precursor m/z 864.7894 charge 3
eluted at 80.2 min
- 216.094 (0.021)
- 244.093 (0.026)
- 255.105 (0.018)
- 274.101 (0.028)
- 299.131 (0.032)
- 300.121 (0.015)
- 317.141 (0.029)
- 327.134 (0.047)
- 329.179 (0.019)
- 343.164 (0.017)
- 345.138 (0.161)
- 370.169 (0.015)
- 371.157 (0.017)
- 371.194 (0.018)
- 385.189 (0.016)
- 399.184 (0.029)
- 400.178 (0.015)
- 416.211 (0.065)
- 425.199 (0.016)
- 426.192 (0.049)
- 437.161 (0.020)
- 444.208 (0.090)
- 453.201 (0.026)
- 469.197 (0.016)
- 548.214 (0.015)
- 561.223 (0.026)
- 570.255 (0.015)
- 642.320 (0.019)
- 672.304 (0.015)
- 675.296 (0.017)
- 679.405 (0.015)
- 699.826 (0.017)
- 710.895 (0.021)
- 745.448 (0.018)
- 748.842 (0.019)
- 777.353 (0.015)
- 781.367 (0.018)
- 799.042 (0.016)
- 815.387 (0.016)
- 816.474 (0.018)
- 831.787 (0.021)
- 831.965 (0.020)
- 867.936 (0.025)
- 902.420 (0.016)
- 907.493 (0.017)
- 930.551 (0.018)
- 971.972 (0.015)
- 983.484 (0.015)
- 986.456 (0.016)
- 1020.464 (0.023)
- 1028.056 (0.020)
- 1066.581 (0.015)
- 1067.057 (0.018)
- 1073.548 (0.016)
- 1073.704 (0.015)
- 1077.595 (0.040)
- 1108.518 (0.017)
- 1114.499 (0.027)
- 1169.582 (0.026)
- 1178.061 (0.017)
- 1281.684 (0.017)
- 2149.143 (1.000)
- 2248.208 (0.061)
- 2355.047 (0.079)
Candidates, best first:
* TDGAVPEIFGANYNTLLAGIKNWK [90%]
Modifications: none
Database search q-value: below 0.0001
Assigned peaks: internal-DGA 244.093, b3 274.101, b4-H2O 327.134, internal-NTL 329.179, b4 345.138, a5 416.211, b5-H2O 426.192, b5 444.208, y12++ 710.895, y6 745.448, y7 816.474, y15++ 831.965, y19-NH3++ 1066.581, b21++ 1073.548, y19 2149.143, y20 2248.208

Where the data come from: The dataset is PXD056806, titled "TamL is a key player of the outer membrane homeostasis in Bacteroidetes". organism=Flavobacterium johnsoniae. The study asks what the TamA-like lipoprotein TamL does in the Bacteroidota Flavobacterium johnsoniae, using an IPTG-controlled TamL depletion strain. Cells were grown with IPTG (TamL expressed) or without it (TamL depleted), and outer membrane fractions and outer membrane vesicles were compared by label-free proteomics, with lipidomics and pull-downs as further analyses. Outer membrane or OMV proteins digested by FASP with trypsin; nanoLC (C18 Aurora 25 cm, 60 min gradient) on timsTOF Pro with DDA-PASEF. The peptides result from digestion with trypsin. Instrument = timsTOF Pro.